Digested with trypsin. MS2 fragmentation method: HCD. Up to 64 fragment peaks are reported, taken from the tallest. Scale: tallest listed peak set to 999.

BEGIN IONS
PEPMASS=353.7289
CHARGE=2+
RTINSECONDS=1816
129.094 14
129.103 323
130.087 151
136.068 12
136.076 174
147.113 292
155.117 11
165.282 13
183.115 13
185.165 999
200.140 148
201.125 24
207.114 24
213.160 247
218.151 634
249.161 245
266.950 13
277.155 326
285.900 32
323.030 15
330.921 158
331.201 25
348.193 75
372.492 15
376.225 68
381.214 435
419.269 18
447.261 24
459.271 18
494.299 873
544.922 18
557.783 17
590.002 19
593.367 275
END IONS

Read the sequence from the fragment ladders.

Precursor m/z 353.7289 at 2+ works out to 705.443 Da neutral mass.

y series | from C-terminus | start H2O + H+ (19.018):
y1 147.113: +128.095 = K
y2 218.151: +71.038 = A
y3 381.214: +163.063 = Y
y4 494.299: +113.085 = L/I
y5 593.367: +99.068 = V
From the last y ion up to MH+: 113.08 = L/I

Peptide matched to the spectrum: IVLYAK, computed mass 705.443 Da. The mass differences alone cannot distinguish L from I.

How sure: 99%
Peak annotations:
| m/z | ion |
|---|---|
| 147.113 | y1+ +K |
| 218.151 | y2+ +A |
| 381.214 | y3+ +Y |
| 494.299 | y4+ +L |
| 593.367 | y5+ +V |
| 213.160 | b2+ +IV |
| 129.103 | y1-H2O+ |
| 130.087 | y1-NH3+ |
| 200.140 | y2-H2O+ |
| 201.125 | y2-NH3+ |
| 185.165 | a2+ |
| 249.161 | internal LY-CO |
| 277.155 | internal LY |
| 348.193 | internal LYA |
| 376.225 | internal VLY |
| 447.261 | internal VLYA |
| 136.076 | imm. Y |